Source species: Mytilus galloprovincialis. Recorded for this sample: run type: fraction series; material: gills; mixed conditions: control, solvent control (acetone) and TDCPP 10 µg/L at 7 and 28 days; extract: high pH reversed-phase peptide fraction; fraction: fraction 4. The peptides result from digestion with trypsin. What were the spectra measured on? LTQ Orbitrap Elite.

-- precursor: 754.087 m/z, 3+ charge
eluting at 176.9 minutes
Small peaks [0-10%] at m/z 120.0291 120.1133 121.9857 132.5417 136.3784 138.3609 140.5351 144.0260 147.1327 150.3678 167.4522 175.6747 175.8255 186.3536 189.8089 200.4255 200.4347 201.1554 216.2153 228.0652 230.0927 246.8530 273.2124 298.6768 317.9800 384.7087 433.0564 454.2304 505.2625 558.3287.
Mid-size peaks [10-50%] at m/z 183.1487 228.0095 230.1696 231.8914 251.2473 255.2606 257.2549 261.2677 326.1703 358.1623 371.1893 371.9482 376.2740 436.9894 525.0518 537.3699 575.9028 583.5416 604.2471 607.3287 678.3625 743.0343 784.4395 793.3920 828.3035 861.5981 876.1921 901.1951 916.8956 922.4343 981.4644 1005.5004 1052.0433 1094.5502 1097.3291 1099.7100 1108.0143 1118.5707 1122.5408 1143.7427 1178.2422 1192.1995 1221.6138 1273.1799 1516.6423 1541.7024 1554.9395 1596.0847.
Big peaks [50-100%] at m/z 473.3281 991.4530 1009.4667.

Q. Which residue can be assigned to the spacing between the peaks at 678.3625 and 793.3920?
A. It works out to 115.0295, which fits aspartate (D) (residue mass 115.0269).

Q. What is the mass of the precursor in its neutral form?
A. 2259.239 Da, obtained as 3 × (m/z − 1.00728).

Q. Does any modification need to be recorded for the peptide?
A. Yes, it is modified: a TMT 6/10/11-plex tag on the N-terminus and a TMT 6/10/11-plex tag on K16.

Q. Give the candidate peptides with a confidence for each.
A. (+229.16)-TFEADESLVPIDQLPK(+229.16)
Match confidence: secure, 99%

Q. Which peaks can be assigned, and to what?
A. 230.1696 (cleaved tag); 326.1703 (int PID); 376.2740 (y1+); 454.2304 (int PIDQ); 473.3281 (y2+); 607.3287 (b3+); 678.3625 (b4+); 793.3920 (b5+); 922.4343 (b6+); 991.4530 (b7-H2O+); 1009.4667 (b7+); 1094.5502 (a8+); 1122.5408 (b8+); 1221.6138 (b9+)